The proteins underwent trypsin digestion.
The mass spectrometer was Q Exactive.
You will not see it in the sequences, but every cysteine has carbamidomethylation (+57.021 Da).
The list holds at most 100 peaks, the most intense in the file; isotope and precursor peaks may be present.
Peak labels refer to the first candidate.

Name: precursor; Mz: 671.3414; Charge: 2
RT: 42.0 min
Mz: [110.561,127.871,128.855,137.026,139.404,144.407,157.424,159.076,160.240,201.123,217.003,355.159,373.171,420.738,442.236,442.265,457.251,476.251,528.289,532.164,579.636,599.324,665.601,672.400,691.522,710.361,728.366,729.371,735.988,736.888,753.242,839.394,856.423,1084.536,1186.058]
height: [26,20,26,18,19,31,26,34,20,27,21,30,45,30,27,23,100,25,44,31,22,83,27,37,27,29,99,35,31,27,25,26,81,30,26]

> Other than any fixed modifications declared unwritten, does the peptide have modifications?
No.

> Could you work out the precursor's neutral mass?
In daltons, 1340.668, from (m/z − 1.00728) × 2.

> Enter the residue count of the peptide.
13 residues in total.

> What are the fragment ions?
457.251  y4
528.289  y5
599.324  y6
728.366  y7
856.423  y8
1084.536  y10
159.076  b2
373.171  b4
710.361  y7-H2O
839.394  y8-NH3
476.251  y9-H2O++
355.159  b4-H2O
729.371  y7 isotope

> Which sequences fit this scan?
TGVDLQEAAPQGR
Probability correct: 0.99

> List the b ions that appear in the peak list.
b2 and b4.